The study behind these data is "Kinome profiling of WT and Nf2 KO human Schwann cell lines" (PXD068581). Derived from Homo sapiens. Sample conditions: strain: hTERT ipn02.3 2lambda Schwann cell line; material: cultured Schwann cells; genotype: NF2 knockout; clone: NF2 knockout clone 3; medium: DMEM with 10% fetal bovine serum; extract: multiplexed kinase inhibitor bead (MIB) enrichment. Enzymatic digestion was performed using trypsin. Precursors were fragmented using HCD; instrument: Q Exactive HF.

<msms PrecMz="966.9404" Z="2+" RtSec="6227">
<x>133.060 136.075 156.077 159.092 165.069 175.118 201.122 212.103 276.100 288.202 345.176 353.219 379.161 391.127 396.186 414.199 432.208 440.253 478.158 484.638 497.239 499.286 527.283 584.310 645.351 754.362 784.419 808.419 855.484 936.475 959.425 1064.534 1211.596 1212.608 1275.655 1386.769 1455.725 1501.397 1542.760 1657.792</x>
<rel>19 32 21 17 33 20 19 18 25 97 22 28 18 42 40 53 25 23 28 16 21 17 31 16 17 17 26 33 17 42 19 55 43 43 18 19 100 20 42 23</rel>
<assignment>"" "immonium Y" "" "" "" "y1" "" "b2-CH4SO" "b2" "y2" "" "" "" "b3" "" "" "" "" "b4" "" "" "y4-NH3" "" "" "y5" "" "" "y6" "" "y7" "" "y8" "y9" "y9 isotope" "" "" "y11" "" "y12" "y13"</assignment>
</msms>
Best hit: M(+15.99)QDSPFFQQYELDLR (0.99)
Mods: oxidation on M1
Explained intensity: 56%
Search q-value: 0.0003
Protein: Ribosomal protein S6 kinase alpha-4 (RPS6KA4, O75676)
Position in protein: 399-413
Species: Homo sapiens
Neutral mass: 1931.866 Da
Residues the ladder does not order: M1-Q2, P5-F6, E11-D13